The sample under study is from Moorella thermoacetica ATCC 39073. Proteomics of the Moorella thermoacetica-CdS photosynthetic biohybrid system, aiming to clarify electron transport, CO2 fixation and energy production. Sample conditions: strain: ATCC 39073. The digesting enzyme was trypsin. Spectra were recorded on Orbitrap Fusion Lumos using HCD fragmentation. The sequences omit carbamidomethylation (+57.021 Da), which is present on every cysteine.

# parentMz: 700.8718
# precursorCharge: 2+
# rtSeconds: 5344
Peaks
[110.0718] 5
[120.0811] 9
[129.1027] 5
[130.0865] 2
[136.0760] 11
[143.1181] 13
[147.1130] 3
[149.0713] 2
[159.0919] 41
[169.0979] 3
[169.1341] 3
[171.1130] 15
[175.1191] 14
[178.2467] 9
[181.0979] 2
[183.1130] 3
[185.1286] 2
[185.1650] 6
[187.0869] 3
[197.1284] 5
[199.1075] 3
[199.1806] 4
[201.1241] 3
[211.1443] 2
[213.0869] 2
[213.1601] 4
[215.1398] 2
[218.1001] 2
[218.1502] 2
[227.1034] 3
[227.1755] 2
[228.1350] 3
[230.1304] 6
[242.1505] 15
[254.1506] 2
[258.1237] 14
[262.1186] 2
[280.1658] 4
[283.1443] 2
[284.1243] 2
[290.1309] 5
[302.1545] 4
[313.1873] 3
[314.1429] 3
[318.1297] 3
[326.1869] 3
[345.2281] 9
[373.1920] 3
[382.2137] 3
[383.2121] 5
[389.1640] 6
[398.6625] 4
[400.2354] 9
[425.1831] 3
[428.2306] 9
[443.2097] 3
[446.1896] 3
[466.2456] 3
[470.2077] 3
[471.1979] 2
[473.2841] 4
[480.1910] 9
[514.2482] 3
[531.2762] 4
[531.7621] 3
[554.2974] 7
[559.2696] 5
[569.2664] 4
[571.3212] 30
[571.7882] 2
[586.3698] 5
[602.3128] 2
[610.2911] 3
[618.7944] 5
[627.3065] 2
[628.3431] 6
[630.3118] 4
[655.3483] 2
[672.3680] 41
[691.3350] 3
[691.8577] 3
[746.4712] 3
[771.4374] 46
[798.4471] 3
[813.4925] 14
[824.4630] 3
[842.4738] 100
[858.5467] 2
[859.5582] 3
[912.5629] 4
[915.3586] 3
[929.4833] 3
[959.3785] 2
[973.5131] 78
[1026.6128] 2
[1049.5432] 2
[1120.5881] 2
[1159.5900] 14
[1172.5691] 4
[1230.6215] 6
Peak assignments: y1 175.1191, y3 345.2281, y5 571.3212, y6 672.3680, y7 771.4374, y8 842.4738, y9 973.5131, y10 1159.5900, y11 1230.6215, b2 171.1130, b3 242.1505, b4 428.2306, b5 559.2696, b6 630.3118, y5-NH3 554.2974, y6-NH3 655.3483, y8-H2O 824.4630, y10-NH3++ 571.7882, a2 143.1181, a4 400.2354, a5 531.2762, a6 602.3128, internal TP-H2O 181.0979, internal VT-H2O 183.1130, internal LA 185.1286, internal TP 199.1075, internal VT 201.1241, internal PE 227.1034, internal AW-CO 230.1304, internal AW 258.1237, internal PEG 284.1243, internal WM-CO 290.1309, internal MAV 302.1545, internal WM 318.1297, internal AWM 389.1640, Imm-W 159.0919
Proposed sequence: GLAWMAVTPEGIR
Probability correct: 99%
Also possible: n/a
Mods: none
Formula: C63H101N17O17S
Precursor mass error: +0.6 ppm
Intensity explained: 69%
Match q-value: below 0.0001
Residues the ladder does not order: G1-L2, P9-E10, G11-I12